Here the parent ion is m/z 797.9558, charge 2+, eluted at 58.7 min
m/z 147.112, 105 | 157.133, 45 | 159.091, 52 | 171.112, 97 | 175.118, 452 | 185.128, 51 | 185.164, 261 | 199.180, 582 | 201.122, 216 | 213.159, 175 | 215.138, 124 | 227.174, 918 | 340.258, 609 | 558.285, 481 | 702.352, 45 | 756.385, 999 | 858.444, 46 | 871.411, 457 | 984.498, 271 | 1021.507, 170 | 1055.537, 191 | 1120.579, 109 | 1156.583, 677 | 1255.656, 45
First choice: LILVTAIN(deam)PTPAGEGK - 99%
Modified residues: deamidation on N8
Calculated mass: 1593.8978 Da
Precursor error: -0.5 ppm
Explained intensity: 85%
Bonds covered: 9 of 15
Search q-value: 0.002
Neutral mass: 1593.897 Da
Stretches of unproven order: P9-T10, P11-G15
Fragment ions: 147.112 -> y1; 157.133 -> int(AI-28); 185.128 -> int(AI); 185.164 -> int(LV-28); 199.180 -> a2; 201.122 -> int(VT); 213.159 -> int(LV); 227.174 -> b2; 340.258 -> b3; 558.285 -> y6; 756.385 -> y8; 871.411 -> y9; 984.498 -> y10; 1055.537 -> y11; 1156.583 -> y12; 1255.656 -> y13

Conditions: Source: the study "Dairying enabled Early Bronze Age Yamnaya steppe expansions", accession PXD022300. Ancient dental calculus from individuals of the western Eurasian steppe, from the Eneolithic to the Late Bronze Age, was analysed by shotgun palaeoproteomics. The aim was to detect dietary milk proteins and their animal source, and to test whether dairying began at the start of the Early Bronze Age. Each run is one individual's calculus extract. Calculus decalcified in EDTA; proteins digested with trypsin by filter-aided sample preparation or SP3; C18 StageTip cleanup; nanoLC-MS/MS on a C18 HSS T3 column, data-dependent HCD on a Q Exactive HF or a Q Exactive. Conditions of this sample: organism: Homo sapiens; material: dental calculus (ancient). The protease here was trypsin. Instrument for these spectra: Q Exactive HF.